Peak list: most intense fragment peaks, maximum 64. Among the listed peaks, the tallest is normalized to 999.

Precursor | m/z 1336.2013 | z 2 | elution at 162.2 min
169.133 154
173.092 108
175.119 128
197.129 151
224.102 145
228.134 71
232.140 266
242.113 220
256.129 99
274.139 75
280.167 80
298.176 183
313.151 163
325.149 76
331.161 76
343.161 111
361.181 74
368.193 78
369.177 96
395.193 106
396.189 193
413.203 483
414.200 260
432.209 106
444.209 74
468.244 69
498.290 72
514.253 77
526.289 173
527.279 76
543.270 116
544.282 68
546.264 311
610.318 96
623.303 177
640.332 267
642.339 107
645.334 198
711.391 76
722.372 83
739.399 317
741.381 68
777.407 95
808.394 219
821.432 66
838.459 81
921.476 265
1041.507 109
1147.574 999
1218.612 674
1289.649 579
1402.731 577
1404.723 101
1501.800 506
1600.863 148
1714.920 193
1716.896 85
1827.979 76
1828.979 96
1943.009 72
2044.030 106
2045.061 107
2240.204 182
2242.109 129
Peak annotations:
175.119: y1
232.140: y2
361.181: y3
546.264: y5
645.334: y6
808.394: y7
921.476: y8
1147.574: y10
1218.612: y11
1289.649: y12
1402.731: y13
1501.800: y14
1600.863: y15
1714.920: y16
1943.009: y18
2240.204: y21
331.161: b4
432.209: b5
242.113: b3-H2O
313.151: b4-H2O
414.200: b5-H2O
610.318: b7-H2O
169.133: PV-CO internal
173.092: TA internal
197.129: PV internal
228.134: LN internal
256.129: TTA-H2O internal
274.139: TTA internal
280.167: TPV-H2O internal
298.176: TPV internal
343.161: DLN internal
369.177: AAPE internal
413.203: PVTD internal
444.209: TDLN internal
526.289: PVTDL internal
640.332: PVTDLN internal
Match: GTTATPVTDLNVVLAAPELYVGQEGR
Conf.: firm
Calculated monoisotopic mass: 2670.3865 Da
Share of listed intensity explained: 74%
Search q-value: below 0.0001
Source protein: Lipoprotein (PMI1165, B4EVV2)
Protein positions: 34-59
Protein's organism: Proteus mirabilis
Neutral mass: 2670.388 Da

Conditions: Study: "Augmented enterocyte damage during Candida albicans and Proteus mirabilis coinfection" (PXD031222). Species in the dataset: Candida albicans and Proteus mirabilis HI4320. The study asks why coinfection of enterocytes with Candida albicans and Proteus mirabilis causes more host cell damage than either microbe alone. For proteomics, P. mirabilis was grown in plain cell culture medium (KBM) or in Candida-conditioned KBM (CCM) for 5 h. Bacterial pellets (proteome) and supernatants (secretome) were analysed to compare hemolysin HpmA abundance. Experimental condition: strain: HI4320; medium: KBM cell culture medium; treatment: none (unconditioned medium); time: 5 h. The peptides result from digestion with trypsin. For these measurements the instrument was Q Exactive HF.